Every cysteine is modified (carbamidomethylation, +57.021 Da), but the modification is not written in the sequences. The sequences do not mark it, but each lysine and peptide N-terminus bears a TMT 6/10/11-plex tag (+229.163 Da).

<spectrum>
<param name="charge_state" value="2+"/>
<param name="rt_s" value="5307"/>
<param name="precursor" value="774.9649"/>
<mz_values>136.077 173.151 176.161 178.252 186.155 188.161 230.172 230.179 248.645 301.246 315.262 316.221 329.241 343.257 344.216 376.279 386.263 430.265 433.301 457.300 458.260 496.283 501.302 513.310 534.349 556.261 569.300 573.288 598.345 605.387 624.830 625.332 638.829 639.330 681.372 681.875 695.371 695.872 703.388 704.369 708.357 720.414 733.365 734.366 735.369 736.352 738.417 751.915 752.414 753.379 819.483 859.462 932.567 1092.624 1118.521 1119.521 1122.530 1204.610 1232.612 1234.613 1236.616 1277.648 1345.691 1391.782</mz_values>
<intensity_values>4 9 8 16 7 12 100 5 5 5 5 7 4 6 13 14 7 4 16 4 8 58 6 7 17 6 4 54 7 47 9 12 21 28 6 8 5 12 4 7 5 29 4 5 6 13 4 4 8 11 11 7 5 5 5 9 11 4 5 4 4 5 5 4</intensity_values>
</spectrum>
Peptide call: VGAPTM[Dioxidation]LELK (long shot, 35%)
Neutral mass: 1547.915 Da
Marked peaks: {"whole tag": 230.172, "y1": 376.279, "b2": 386.263, "y7": 1092.624, "a1": 301.246, "b3": 457.300, "b1": 329.241}

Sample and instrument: Sample source (organism): Desulfitobacterium hafniense DCB-2. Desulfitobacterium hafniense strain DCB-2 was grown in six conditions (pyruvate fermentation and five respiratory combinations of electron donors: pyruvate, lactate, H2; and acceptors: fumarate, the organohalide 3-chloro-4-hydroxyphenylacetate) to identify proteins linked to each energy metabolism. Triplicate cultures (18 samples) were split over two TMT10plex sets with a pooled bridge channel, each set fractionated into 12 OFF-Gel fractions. Conditions of this sample: strain: DCB-2; material: cells; extract: OFF-Gel peptide fraction; fraction: 07. The proteins had been digested by trypsin. Which instrument and fragmentation? Orbitrap Fusion Lumos and HCD.